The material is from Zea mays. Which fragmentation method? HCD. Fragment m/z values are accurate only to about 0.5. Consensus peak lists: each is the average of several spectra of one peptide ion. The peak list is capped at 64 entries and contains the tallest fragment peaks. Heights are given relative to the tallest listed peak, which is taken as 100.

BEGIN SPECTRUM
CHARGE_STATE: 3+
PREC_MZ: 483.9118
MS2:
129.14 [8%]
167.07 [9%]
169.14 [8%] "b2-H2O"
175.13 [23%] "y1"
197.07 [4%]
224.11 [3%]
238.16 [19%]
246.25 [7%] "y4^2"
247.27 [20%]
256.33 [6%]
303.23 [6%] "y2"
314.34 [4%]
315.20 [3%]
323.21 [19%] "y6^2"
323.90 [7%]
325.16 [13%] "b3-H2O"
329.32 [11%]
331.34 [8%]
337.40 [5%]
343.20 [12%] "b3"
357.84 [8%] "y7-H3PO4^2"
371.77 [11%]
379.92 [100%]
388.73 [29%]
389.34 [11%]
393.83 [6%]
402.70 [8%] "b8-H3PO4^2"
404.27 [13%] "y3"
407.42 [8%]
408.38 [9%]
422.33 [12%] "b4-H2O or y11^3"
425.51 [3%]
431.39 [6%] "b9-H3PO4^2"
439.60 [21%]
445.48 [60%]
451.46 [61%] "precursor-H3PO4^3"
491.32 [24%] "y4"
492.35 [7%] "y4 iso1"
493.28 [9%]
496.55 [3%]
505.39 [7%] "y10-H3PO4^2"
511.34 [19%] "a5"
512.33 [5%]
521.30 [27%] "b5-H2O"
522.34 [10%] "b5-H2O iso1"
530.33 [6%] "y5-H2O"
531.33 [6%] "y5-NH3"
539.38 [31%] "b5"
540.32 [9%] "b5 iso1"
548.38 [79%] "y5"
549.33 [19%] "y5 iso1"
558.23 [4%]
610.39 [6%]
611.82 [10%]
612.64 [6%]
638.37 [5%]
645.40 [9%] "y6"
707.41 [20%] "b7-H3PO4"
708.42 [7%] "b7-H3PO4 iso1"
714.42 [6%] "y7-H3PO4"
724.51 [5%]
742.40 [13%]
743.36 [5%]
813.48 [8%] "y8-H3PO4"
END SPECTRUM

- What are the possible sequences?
  EGRPVVS[+79.9663]PGSTKR, 99%

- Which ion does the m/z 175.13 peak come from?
  At m/z 175.13: y1, corresponding to the last residue (R), charge 1+.

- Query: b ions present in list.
  b3 and b5.

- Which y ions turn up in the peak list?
  y1, y2, y3, y4, y5 and y6.